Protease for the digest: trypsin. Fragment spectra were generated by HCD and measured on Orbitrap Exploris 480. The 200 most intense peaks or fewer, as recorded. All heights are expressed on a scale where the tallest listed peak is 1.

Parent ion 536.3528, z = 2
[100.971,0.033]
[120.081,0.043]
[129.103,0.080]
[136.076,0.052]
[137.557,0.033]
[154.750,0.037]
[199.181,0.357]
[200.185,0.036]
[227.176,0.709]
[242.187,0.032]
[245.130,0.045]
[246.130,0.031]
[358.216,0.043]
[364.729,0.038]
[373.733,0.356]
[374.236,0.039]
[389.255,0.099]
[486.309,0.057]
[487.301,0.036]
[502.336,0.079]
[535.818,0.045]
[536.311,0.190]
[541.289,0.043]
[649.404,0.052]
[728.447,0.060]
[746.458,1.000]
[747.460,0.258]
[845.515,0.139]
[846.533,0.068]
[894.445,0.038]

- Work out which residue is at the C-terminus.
  Lysine [K].

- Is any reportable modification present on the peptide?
  No modifications to list.

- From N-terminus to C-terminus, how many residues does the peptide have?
  Residues: 10.

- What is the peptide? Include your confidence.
    LLVPFLKGGK: firm, 99%

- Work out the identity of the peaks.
  120.08 imm(F), 129.10 y1-H2O, 199.18 a2, 200.19 a2 13C, 227.18 b2, 242.19 internal-LK, 245.13 internal-PF, 358.22 internal-PFL, 373.73 y7(2+), 374.24 y7(2+) 13C, 389.26 y4, 486.31 internal-PFLK, 502.34 y5, 649.40 y6, 746.46 y7, 747.46 y7 13C

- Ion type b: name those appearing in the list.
  b2.

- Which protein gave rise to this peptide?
  ATP synthase subunit beta (atpD, A0A6N7IV67, Desulfofundulus thermobenzoicus), residues 137 to 146; number of other genes with the same peptide: 1.

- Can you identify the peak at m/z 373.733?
  The identity of the m/z 373.733 peak is y7(2+): the last 7 residues (PFLKGGK), charge 2+.

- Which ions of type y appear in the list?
  y4, y5, y6 and y7.